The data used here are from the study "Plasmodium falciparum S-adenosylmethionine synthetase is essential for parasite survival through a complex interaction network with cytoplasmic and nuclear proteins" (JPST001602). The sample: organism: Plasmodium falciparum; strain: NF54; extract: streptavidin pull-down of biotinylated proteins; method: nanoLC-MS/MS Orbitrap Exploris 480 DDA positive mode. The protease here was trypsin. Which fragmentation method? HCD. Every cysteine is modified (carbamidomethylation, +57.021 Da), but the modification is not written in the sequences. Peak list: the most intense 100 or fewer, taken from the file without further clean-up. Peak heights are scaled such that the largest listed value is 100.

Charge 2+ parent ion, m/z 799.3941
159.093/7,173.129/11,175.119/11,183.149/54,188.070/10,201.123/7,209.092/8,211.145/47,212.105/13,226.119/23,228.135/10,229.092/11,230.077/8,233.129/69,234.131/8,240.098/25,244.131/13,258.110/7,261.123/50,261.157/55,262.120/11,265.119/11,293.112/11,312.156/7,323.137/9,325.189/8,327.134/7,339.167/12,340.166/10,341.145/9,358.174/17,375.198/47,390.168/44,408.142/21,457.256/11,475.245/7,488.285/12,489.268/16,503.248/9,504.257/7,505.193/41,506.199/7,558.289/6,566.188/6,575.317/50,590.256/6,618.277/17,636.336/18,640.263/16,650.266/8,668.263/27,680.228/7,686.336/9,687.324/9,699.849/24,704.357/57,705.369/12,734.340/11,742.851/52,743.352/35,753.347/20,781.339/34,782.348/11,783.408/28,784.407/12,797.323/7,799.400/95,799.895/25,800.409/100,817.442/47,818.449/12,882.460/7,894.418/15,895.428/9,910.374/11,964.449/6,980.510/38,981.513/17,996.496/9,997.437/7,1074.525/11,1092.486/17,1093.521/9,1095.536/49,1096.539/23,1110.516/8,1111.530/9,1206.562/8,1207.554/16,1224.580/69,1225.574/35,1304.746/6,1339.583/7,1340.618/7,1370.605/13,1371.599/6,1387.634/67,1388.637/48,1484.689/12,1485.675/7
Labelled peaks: 261.157 = y2 +NK; 375.198 = y3 +N; 488.285 = y4 +I; 575.317 = y5 +S; 704.357 = y6 +E; 817.442 = y7 +I; 980.510 = y8 +Y; 1095.536 = y9 +D; 1224.580 = y10 +E; 1387.634 = y11 +Y; 1484.689 = y12 +P; 742.851 = y12++; 211.145 = b2 +LP; 503.248 = b4 +YE; 618.277 = b5 +D; 781.339 = b6 +Y; 894.418 = b7 +I; 1110.516 = b9 +ES; 244.131 = y2-NH3; 358.174 = y3-NH3; 558.289 = y5-NH3; 686.336 = y6-H2O; 687.324 = y6-NH3; 1206.562 = y10-H2O; 1207.554 = y10-NH3; 1370.605 = y11-NH3; 734.340 = y12-NH3++; 1092.486 = b9-H2O; 183.149 = a2; 753.347 = a6; 173.129 = internal SI-CO; 201.123 = internal SI; 228.135 = internal IN; 229.092 = internal NN; 233.129 = internal PY-CO; 261.123 = internal PY; 265.119 = internal YE-CO; 293.112 = internal YE; 390.168 = internal PYE; 408.142 = internal YED; 505.193 = internal PYED; 234.131 = internal PY-CO 13C; 506.199 = internal PYED 13C; 743.352 = y12++ 13C; 782.348 = b6 13C; 818.449 = y7 13C; 895.428 = b7 13C; 981.513 = y8 13C; 1096.539 = y9 13C; 1225.574 = y10 13C; 1371.599 = y11-NH3 13C; 1388.637 = y11 13C
Possible sequences:
1. LPYEDYIESINNK, 99%
Formula: C72H108N16O25; Monoisotopic mass: 1596.7672 Da; Matched intensity: 66%; Cleavages seen: 11 of 12; Measured neutral mass: 1596.774 Da